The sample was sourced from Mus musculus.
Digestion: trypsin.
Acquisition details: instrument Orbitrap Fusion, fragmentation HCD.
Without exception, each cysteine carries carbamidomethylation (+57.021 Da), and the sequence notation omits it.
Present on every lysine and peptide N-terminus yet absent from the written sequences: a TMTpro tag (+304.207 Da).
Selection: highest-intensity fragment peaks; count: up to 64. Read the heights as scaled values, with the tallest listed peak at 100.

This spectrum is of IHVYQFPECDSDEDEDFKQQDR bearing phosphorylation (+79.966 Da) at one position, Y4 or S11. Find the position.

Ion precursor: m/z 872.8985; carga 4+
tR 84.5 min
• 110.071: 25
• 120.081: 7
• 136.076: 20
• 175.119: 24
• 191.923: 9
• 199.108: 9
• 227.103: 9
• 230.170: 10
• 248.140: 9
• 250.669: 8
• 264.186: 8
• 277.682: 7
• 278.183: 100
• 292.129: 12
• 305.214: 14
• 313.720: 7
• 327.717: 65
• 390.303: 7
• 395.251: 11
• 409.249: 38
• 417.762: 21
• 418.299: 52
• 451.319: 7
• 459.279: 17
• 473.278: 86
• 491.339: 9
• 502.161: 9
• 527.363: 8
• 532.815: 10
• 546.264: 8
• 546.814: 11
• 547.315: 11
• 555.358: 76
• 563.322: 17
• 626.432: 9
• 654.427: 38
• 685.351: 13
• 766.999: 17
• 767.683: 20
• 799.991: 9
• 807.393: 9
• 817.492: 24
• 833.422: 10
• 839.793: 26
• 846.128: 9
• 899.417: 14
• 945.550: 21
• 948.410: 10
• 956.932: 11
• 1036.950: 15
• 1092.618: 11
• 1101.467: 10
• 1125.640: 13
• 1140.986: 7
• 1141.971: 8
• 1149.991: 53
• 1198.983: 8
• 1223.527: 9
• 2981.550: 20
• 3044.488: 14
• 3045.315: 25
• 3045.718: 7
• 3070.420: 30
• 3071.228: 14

Result: site S11, IHVYQFPECDS(ph)DEDEDFKQQDR. For b_4^2 at 409.249, b_5^2 at 473.278 and b_4 at 817.492, S11 gives a match and placement on Y4 gives none.

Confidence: firm
Marked peaks: 110.071: immonium H, 120.081: immonium F, 136.076: immonium Y, 175.119: y_1, 199.108: PE-CO internal, 227.103: PE internal, 278.183: b_2^2, 292.129: YQ internal, 305.214: whole tag, 327.717: b_3^2, 390.303: a_1, 409.249: b_4^2, 418.299: b_1, 473.278: b_5^2, 502.161: PECD internal, 527.363: a_2, 546.264: y_4, 546.814: b_6^2, 547.315: b_6^2 isotope, 555.358: b_2, 563.322: y_6^2, 626.432: a_3, 654.427: b_3, 685.351: y_8^2, 807.393: y_10^2, 817.492: b_4, 899.417: y_12-H3PO4^2, 945.550: b_5, 948.410: y_12^2, 956.932: y_13-H3PO4^2, 1036.950: y_14-H3PO4^2, 1092.618: b_6, 1101.467: y_15-H3PO4^2, 1125.640: y_6, 1149.991: y_16-H3PO4^2, 1198.983: y_16^2, 1223.527: y_17-H3PO4^2